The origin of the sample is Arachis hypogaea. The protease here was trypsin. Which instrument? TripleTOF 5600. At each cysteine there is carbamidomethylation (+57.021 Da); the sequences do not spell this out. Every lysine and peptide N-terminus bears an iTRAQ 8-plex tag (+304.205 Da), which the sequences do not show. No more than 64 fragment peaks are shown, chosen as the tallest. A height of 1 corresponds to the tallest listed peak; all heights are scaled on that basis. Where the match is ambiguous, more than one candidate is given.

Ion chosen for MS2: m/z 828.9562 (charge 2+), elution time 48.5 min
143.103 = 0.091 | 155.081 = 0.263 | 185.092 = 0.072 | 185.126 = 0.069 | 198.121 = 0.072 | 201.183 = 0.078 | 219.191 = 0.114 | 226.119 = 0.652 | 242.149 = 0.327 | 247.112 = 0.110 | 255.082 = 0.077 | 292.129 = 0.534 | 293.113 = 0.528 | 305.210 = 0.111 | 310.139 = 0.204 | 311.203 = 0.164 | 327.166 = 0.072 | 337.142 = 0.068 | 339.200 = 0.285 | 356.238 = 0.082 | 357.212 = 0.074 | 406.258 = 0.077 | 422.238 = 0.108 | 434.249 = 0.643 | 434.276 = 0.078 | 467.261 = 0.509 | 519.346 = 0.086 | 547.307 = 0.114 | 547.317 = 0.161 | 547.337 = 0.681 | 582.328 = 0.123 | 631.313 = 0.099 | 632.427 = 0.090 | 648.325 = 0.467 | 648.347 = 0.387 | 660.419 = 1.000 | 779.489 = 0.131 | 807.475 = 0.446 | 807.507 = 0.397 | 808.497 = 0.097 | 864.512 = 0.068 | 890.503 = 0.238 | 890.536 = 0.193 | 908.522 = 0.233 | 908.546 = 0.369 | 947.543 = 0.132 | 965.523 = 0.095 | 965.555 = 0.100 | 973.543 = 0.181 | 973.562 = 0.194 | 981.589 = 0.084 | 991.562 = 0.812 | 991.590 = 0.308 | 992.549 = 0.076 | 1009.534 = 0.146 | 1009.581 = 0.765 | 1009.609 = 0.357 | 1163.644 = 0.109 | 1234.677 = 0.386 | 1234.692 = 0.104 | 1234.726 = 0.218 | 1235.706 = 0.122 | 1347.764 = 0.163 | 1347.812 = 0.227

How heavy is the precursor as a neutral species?
Taking the proton mass 1.00728 off the m/z and then multiplying by 2 gives 1655.898 Da.

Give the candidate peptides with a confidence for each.
ELLFTTPGALQY
Certainty: very strong, 99%

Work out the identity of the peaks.
y2+ = 310.139, y6+ = 648.325, b1+ = 434.249, b2+ = 547.337, b3+ = 660.419, b4+ = 807.507, b5+ = 908.546, b6+ = 1009.581, b8+ = 1163.644, b9+ = 1234.692, b10+ = 1347.764, y2-H2O+ = 292.129, y2-NH3+ = 293.113, y6-NH3+ = 631.313, b5-H2O+ = 890.536, b6-H2O+ = 991.590, a1+ = 406.258, a2+ = 519.346, a3+ = 632.427, a4+ = 779.489, a6+ = 981.589, internal PG = 155.081, internal AL = 185.126, internal PGA = 226.119, internal LQ = 242.149, internal TPGA = 327.166, internal PGAL = 339.200, internal PGALQ = 467.261, cleaved tag = 305.210

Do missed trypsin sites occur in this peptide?
Missed sites: 0.

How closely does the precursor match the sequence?
Referenced to the computed m/z of 828.9611, the error is -6.0 ppm.

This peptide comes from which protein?
Fructose-bisphosphate aldolase (Ahy_A07g032979, T2B9M0), residues 57 to 68.